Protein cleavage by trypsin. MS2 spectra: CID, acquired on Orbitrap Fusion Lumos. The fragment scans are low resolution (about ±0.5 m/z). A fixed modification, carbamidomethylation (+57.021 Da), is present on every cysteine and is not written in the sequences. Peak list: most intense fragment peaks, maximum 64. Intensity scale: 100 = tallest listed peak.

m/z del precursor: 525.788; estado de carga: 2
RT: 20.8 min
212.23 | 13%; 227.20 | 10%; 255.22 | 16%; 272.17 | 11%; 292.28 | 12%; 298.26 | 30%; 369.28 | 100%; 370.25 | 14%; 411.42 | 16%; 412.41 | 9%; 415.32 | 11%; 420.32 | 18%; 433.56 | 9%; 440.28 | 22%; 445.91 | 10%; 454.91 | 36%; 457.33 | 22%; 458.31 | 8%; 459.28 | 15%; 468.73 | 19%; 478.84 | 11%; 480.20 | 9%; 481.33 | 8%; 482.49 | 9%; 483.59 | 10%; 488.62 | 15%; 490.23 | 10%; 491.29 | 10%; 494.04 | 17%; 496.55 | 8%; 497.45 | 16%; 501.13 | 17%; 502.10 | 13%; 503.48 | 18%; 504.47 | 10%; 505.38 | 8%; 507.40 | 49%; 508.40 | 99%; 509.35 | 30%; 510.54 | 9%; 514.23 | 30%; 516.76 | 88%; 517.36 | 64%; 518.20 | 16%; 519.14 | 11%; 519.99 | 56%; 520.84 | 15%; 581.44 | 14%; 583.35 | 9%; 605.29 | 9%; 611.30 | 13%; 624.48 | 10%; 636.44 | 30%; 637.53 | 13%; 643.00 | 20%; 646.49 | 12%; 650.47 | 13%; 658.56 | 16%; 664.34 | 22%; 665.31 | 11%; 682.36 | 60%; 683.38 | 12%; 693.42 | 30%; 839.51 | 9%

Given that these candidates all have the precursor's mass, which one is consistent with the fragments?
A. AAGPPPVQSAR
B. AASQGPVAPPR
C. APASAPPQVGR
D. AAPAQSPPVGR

Option B, AASQGPVAPPR. Compare the matched b and y ions: 3 for A, 11 for B, 2 for C and 3 for D.

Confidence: 0.99
Peak identities:
y2 +PR	272.17
y3 +P	369.28
y4 +A	440.28
y6 +PV	636.44
y7 +G	693.42
y8++ +Q	411.42
y9++ +S	454.91
b7	611.30
b8 +A	682.36
b8-H2O	664.34
precursor-H2O++	516.76
y3 M+1	370.25
y6 M+1	637.53
b8 M+1	683.38